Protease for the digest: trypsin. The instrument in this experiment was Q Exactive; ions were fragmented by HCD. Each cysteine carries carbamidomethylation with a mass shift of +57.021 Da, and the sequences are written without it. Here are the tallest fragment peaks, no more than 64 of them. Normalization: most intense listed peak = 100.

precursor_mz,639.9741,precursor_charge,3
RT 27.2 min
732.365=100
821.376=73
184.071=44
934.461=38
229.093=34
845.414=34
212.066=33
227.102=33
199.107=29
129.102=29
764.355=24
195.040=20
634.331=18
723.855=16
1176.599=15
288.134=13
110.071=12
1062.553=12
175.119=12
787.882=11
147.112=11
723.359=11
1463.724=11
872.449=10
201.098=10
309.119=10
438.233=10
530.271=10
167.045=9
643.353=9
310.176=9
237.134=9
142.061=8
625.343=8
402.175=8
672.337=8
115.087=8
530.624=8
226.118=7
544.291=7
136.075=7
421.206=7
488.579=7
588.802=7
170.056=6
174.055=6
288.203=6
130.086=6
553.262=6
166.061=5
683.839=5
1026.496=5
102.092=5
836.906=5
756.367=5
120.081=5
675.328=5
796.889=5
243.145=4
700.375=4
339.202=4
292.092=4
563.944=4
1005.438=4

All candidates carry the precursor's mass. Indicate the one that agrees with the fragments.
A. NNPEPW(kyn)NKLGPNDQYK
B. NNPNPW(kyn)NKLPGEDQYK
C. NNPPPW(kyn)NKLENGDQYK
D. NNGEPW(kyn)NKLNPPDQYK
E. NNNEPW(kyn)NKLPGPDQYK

Answer A: NNPEPW(kyn)NKLGPNDQYK.

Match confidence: probable, 90%
Ions assigned: 147.112 y1 | 310.176 y2 | 438.233 y3 | 553.262 y4 | 764.355 y6 | 821.376 y7 | 934.461 y8 | 1062.553 y9 | 1176.599 y10 | 588.802 y10^2 | 683.839 y11^2 | 1463.724 y12 | 732.365 y12^2 | 796.889 y13^2 | 845.414 y14^2 | 563.944 y14^3 | 229.093 b2 | 129.102 y1-H2O | 130.086 y1-NH3 | 421.206 y3-NH3 | 675.328 y11-NH3^2 | 723.359 y12-H2O^2 | 723.855 y12-NH3^2 | 787.882 y13-H2O^2 | 836.906 y14-NH3^2 | 212.066 b2-NH3 | 309.119 b3-NH3 | 201.098 a2 | 199.107 internal-PE-CO | 227.102 internal-PE | 243.145 internal-NK | 288.134 internal-PW(kyn) | 402.175 internal-PW(kyn)N | 530.271 internal-PW(kyn)NK | 643.353 internal-PW(kyn)NKL | 700.375 internal-PW(kyn)NKLG | 756.367 internal-PEPW(kyn)NK | 136.075 imm Y